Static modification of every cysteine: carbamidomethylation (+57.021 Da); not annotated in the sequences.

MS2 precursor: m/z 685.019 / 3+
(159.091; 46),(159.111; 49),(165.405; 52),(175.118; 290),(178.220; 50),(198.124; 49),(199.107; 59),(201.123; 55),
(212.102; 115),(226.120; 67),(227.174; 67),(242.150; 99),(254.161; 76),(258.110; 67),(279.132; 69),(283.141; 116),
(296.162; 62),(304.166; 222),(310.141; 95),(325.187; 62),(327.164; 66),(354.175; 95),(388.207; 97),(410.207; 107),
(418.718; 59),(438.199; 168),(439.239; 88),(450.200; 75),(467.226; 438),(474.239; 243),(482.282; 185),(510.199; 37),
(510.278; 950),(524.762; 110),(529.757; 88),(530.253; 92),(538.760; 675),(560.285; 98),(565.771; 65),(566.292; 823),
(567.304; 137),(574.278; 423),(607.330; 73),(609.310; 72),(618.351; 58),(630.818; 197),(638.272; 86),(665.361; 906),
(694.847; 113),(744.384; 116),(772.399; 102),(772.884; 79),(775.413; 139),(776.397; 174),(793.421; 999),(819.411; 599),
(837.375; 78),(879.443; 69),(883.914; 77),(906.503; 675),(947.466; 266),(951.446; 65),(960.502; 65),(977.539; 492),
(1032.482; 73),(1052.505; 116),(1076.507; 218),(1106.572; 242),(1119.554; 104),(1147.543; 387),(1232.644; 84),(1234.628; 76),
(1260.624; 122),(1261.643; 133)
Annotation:
175.118,y1
304.166,y2
467.226,y3
566.292,y4
665.361,y5
793.421,y6
906.503,y7
977.539,y8
1106.572,y9
1234.628,y10
772.399,y13^2
254.161,b2
439.239,b4
510.278,b5
607.330,b6
819.411,b8
410.207,b8^2
947.466,b9
474.239,b9^2
1076.507,b10
538.760,b10^2
1147.543,b11
574.278,b11^2
1260.624,b12
630.818,b12^2
694.847,b13^2
744.384,b14^2
450.200,y3-NH3
775.413,y6-H2O
776.397,y6-NH3
388.207,y6-H2O^2
960.502,y8-NH3
609.310,y10-NH3^2
529.757,b10-H2O^2
530.253,b10-NH3^2
565.771,b11-NH3^2
482.282,a5
1119.554,a11
1232.644,a12
242.150,LQ internal
258.110,QE internal
283.141,PGQ internal
310.141,PPD internal
354.175,PGQA internal
438.199,PPDQ internal
638.272,PPDQEA internal
Top hit: RPGQAPPDQEALQVVYER (99%)
Formula: C89H141N27O29
Backbone bonds with an ion: 14 of 17
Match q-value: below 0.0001
Protein: ADP-ribosylation factor-binding protein GGA2 (GGA2, Q9UJY4)
Residues the ladder does not order: R1-P2, G3-Q4, P7-D8

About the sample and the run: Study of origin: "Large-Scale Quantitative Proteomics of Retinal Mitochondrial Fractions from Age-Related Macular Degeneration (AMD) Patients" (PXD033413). Species: Homo sapiens. Conditions of this sample: material: retinal pigment epithelium, organelle-enriched fraction; clinical group: early AMD (Minnesota Grading System stage 2). Digestion: trypsin. The peptides were measured on Orbitrap Fusion Lumos.